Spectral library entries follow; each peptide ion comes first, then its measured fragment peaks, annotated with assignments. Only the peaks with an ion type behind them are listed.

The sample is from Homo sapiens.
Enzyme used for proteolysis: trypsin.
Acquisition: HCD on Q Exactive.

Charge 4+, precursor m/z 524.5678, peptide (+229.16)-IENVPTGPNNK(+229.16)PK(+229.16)
155.08 : 11 [GP internal]
171.11 : 52 [PT-CO internal]
181.10 : 36 [PT-H2O internal]
199.11 : 28 [PT internal]
212.10 : 31 [PN internal]
230.17 : 519 [intact tag]
315.26 : 71 [a1]
343.25 : 153 [b1]
376.28 : 214 [y1]
415.80 : 58 [y3 2+]
444.30 : 37 [a2]
455.32 : 26 [y2-H2O]
470.95 : 30 [y9 3+]
472.30 : 373 [b2]
472.82 : 49 [y4 2+]
473.33 : 432 [y2]
521.33 : 14 [y5-NH3 2+]
529.84 : 71 [y5 2+]
558.34 : 161 [a3]
578.37 : 203 [y6 2+]
586.34 : 1000 [b3]
598.36 : 42 [y7-NH3 2+]
606.88 : 251 [y7 2+]
648.40 : 11 [y8-H2O 2+]
648.89 : 16 [y8-NH3 2+]
685.41 : 216 [b4]
696.92 : 11 [y9-H2O 2+]
697.41 : 11 [y9-NH3 2+]
705.93 : 193 [y9 2+]
Estimated confidence: 99%